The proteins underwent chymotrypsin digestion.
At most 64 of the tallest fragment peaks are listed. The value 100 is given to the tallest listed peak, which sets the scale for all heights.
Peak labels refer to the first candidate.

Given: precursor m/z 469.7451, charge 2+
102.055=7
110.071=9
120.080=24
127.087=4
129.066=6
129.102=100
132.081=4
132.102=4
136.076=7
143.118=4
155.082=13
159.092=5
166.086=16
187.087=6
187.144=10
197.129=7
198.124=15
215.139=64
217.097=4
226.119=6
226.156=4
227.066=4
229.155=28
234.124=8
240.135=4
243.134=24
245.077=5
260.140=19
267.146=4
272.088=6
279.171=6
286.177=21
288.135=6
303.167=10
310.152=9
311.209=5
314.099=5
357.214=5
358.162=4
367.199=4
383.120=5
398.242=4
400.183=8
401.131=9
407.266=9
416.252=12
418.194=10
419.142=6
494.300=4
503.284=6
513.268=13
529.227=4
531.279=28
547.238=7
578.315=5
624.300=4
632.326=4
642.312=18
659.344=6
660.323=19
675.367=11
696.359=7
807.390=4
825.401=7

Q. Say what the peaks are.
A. 102.06 (E immonium) | 120.08 (F immonium) | 166.09 (y1) | 215.14 (a2) | 243.13 (b2) | 279.17 (y2) | 303.17 (internal SSK) | 358.16 (b3) | 407.27 (y3) | 416.25 (internal SSKI) | 418.19 (internal DSSK) | 419.14 (internal EDSS) | 494.30 (y4) | 632.33 (a6) | 642.31 (b6-H2O) | 660.32 (b6) | 696.36 (y6) | 807.39 (y7-H2O) | 825.40 (y7)

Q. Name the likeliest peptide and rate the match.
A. IEDSSKIF
Probability: 95%
Competing matches: none close

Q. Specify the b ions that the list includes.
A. b2, b3 and b6.

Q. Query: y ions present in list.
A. y1, y2, y3, y4, y6 and y7.

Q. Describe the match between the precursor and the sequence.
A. The m/z calculates to 469.7451, so the error is 0.0 ppm.